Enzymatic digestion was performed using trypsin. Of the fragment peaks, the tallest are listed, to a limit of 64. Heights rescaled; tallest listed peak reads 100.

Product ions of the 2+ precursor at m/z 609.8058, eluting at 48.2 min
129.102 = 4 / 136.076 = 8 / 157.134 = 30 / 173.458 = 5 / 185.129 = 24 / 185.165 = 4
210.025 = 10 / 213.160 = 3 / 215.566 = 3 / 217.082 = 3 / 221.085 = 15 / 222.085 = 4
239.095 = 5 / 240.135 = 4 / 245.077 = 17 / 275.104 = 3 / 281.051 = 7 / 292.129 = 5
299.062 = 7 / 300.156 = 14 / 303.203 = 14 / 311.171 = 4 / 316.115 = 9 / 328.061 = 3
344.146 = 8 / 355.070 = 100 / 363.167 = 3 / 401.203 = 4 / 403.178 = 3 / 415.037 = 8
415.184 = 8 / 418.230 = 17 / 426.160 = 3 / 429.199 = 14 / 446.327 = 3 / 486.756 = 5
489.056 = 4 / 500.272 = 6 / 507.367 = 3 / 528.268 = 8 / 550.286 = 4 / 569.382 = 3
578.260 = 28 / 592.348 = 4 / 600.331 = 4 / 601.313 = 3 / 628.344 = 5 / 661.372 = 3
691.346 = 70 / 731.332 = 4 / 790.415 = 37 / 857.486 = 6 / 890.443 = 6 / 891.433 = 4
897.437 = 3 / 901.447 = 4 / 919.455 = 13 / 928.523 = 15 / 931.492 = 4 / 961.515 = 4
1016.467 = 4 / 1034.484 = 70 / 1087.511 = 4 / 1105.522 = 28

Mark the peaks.
303.203 is y3; 418.230 is y4; 578.260 is y5; 691.346 is y6; 790.415 is y7; 919.455 is y8; 1034.484 is y9; 1105.522 is y10; 185.129 is b2; 300.156 is b3; 429.199 is b4; 528.268 is b5; 129.102 is y1-H2O; 401.203 is y4-NH3; 901.447 is y8-H2O; 1016.467 is y9-H2O; 1087.511 is y10-H2O; 157.134 is a2; 500.272 is a5; 185.165 is internal-VL-CO; 213.160 is internal-VL; 217.082 is internal-DE-CO; 245.077 is internal-DE; 316.115 is internal-ADE; 344.146 is internal-DEV; 415.184 is internal-ADEV

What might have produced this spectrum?
LADEVLC[Carbamidomethyl]N[Deamidated]GVK
How sure: 99%

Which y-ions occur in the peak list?
y3, y4, y5, y6, y7, y8, y9 and y10.

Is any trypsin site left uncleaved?
Missed cleavages: none.

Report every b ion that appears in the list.
b2, b3, b4 and b5.